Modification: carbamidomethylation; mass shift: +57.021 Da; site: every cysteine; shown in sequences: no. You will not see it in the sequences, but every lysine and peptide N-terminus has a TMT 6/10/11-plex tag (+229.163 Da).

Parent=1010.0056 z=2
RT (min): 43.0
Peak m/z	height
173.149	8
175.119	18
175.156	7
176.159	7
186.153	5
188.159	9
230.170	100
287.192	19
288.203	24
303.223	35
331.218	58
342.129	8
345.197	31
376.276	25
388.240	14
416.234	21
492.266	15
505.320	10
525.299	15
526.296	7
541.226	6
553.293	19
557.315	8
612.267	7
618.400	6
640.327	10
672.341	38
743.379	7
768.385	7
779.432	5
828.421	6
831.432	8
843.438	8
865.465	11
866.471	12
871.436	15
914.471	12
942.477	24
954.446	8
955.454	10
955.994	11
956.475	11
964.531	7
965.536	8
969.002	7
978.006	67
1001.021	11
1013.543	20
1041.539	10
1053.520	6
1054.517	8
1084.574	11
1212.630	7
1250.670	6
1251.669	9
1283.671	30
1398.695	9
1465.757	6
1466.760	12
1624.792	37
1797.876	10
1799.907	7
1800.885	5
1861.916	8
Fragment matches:
* 175.119 = y1 +R
* 288.203 = y2 +I
* 831.432 = y7
* 331.218 = b1 +T
* 557.315 = b3 +PE
* 672.341 = b4 +D
* 743.379 = b5 +A
* 871.436 = b6 +Q
* 942.477 = b7 +A
* 1041.539 = b8 +V
* 914.471 = y8-CH4SO
* 1084.574 = y10-CH4SO
* 1212.630 = y11-CH4SO
* 1283.671 = y12-CH4SO
* 1398.695 = y13-CH4SO
* 1624.792 = y15-CH4SO
* 303.223 = a1
* 843.438 = a6
* 1013.543 = a8
* 978.006 = precursor-CH4SO++
* 342.129 = int PED
* 541.226 = int PEDAQ
* 612.267 = int PEDAQA
* 230.170 = tag ion
Top hit: TPEDAQAVM(ox)NAQTEIR (0.99)
Modified residues: oxidation on M9
Formula: C80[13C]4H140N23[15N]O31S
Theoretical neutral mass: 2017.9942 Da
Mass error: +1.2 ppm
Explained intensity: 58%
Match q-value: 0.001
Protein: La-related protein 7 (Larp7, Q05CL8)
Protein positions: 487-502
Organism: Mus musculus
Order not fixed by the main ion series: P2-E3, N10-E14

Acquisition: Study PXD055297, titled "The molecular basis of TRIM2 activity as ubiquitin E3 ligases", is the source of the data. The study's record names Homo sapiens and Mus musculus. The digesting enzyme was trypsin. The method of fragmentation was HCD.